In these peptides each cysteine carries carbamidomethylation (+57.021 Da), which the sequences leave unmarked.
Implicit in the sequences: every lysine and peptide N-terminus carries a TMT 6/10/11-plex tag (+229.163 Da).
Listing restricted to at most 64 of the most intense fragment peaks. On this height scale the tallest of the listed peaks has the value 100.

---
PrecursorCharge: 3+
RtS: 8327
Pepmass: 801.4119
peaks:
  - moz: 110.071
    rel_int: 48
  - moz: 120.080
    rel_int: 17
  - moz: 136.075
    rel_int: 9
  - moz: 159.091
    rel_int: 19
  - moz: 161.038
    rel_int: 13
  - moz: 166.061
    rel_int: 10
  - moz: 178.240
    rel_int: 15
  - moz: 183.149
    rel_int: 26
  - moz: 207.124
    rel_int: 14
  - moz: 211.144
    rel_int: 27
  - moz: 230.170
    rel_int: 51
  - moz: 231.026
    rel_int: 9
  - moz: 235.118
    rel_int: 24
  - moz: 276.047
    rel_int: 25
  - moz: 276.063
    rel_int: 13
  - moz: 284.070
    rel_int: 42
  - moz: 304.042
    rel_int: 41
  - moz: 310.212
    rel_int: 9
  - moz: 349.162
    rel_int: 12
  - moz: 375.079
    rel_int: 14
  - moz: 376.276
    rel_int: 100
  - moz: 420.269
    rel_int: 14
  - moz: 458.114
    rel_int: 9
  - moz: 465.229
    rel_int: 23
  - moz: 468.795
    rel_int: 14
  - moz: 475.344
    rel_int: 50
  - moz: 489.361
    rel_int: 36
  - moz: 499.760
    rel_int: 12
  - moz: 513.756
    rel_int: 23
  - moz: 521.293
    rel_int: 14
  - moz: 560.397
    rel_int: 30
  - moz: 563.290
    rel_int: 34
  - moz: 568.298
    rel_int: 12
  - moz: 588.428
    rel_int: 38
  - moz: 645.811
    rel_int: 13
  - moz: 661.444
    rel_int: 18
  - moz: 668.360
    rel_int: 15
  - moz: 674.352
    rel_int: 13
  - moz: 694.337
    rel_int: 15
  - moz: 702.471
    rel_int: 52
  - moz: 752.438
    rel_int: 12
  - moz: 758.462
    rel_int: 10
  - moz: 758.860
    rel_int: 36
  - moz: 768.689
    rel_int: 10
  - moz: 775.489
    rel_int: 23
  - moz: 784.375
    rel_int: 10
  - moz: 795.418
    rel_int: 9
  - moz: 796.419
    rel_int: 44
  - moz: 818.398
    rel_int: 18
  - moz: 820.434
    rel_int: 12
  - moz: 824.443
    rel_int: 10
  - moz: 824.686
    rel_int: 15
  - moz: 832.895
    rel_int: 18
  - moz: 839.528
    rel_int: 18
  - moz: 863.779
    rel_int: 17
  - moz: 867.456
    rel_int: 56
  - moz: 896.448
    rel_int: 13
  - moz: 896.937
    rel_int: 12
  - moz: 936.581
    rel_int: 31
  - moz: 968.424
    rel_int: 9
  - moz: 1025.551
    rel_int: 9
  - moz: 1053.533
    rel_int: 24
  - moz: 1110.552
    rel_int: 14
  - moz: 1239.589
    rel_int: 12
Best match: YQFQAWGECDLNTALK
Reliability: 99%
Modified residues: only the fixed ones
Elemental formula: C103[13C]8H166N24[15N]2O31S
Calculated mass: 2401.2142 Da
Backbone bonds with an ion: 12 of 15
Source protein: Pleiotrophin (PTN, A0ABI7WYK5)
Measured neutral mass: 2401.214 Da
Order taken from the database: Y1-Q2, C9-L11
Peak identities: 120.080 -> imm F | 136.075 -> imm Y | 159.091 -> imm W | 230.170 -> whole tag | 376.276 -> y1 | 489.361 -> y2 | 521.293 -> b2 | 560.397 -> y3 | 661.444 -> y4 | 668.360 -> b3 | 758.462 -> y5-NH3 | 775.489 -> y5 | 796.419 -> b4 | 867.456 -> b5 | 1053.533 -> b6 | 1110.552 -> b7 | 1239.589 -> b8

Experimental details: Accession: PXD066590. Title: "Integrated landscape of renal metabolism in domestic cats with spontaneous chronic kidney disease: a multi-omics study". Sample from Felis catus. Conditions of this sample: material: kidney medulla. Digested with trypsin. Run on Orbitrap Fusion Lumos.